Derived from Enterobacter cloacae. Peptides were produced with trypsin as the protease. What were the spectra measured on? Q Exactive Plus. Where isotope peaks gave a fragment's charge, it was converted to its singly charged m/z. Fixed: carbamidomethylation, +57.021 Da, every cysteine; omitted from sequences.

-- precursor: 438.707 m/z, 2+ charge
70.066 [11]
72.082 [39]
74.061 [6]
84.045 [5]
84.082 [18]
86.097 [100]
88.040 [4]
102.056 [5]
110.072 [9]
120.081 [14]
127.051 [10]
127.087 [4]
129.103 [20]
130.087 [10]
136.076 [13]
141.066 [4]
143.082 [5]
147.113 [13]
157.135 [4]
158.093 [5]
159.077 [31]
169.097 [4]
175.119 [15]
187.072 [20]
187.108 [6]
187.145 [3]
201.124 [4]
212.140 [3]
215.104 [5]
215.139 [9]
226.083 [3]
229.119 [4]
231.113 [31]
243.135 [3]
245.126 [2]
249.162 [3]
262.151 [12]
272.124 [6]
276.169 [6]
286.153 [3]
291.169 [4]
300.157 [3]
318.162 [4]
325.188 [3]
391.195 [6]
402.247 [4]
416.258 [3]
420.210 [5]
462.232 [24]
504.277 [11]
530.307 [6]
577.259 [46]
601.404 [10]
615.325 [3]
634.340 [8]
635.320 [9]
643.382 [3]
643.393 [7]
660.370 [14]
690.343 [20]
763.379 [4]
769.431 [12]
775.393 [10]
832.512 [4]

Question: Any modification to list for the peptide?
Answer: Modifications to report: none.

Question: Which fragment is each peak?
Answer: {"175.119": "y1+", "262.151": "y2+", "391.195": "y3+", "462.232": "y4+", "577.259": "y5+", "690.343": "y6+", "187.072": "b2+", "300.157": "b3+", "158.093": "y1-NH3+", "245.126": "y2-NH3+", "88.040": "a1+", "159.077": "a2+", "201.124": "internal LD-CO", "229.119": "internal LD", "84.045": "imm E-H2O", "86.097": "imm L/I", "102.056": "imm E"}

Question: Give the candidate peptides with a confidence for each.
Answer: DALDAESR
Est. probability: 99%

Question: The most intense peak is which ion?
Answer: The peak at m/z 86.097 belongs to imm L/I, i.e. the immonium ion of leucine or isoleucine.

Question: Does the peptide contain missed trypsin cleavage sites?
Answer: Zero missed sites.

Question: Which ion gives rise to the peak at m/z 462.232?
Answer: The ion observed at m/z 462.232 is y4+. It represents the last 4 residues (AESR), charge 1+.

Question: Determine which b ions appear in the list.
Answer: b2 and b3.